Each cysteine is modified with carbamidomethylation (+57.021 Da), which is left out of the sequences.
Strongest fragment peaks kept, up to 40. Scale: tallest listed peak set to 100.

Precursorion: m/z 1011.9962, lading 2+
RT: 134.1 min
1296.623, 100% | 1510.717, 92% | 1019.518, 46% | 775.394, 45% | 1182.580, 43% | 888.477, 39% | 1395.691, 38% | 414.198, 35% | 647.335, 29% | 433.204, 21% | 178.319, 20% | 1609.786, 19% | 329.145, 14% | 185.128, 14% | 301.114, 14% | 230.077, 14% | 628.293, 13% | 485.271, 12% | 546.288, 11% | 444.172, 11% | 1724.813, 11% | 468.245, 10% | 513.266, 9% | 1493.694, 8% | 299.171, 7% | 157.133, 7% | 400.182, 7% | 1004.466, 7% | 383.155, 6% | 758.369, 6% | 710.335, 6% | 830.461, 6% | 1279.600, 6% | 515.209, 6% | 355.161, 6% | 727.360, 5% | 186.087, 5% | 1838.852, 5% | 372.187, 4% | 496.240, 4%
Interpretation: LANDVDVNYMIQTLREE, high
Modified residues: none; Elemental formula: C86H139N23O31S; Theoretical neutral mass: 2021.9728 Da; Explained intensity: 92%; Bonds covered: 13 of 16; Measured neutral mass: 2021.978 Da; Residues whose order the peaks leave open: L1-A2, R15-E17
Peaks accounted for: 433.20 y(3) +REE; 546.29 y(4) +L; 647.34 y(5) +T; 775.39 y(6) +Q; 888.48 y(7) +I; 1019.52 y(8) +M; 1182.58 y(9) +Y; 1296.62 y(10) +N; 1395.69 y(11) +V; 1510.72 y(12) +D; 1609.79 y(13) +V; 1724.81 y(14) +D; 1838.85 y(15) +N; 185.13 b(2) +LA; 299.17 b(3) +N; 414.20 b(4) +D; 513.27 b(5) +V; 628.29 b(6) +D; 727.36 b(7) +V; 1004.47 b(9) +NY; 758.37 y(6)-NH3; 1279.60 y(10)-NH3; 1493.69 y(12)-NH3; 496.24 b(5)-NH3; 710.34 b(7)-NH3; 157.13 a(2); 485.27 a(5); 186.09 internal AN; 230.08 internal ND; 301.11 internal AND; 329.15 internal NDV; 400.18 internal ANDV; 444.17 internal NDVD

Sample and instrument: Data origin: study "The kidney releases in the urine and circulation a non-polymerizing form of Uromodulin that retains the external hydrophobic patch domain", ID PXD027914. Sample details: organism: Homo sapiens; method: Orbitrap Fusion Lumos, trypsin digest, EThcD. Proteins were digested with trypsin. Frag. method: HCD.